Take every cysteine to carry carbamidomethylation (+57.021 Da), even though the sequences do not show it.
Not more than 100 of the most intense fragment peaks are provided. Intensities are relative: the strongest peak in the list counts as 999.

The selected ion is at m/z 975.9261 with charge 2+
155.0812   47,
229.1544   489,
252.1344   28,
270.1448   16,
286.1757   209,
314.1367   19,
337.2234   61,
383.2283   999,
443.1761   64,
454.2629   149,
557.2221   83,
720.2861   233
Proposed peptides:
1. NPTDEYLEGMMSEAPGPI - 90%
Mods: none
Theoretical neutral mass: 1949.8387 Da
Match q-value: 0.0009
Matched peaks: 229.15 = y2 | 286.18 = y3 | 383.23 = y4 | 454.26 = y5 | 557.22 = b5 | 720.29 = b6 | 155.08 = int(PG) | 252.13 = int(PGP) | 314.14 = int(PTD) | 443.18 = int(PTDE)

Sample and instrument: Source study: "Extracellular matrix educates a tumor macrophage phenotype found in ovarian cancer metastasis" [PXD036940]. This one is from Homo sapiens. Enzyme: trypsin. Note that the instrument was Q Exactive.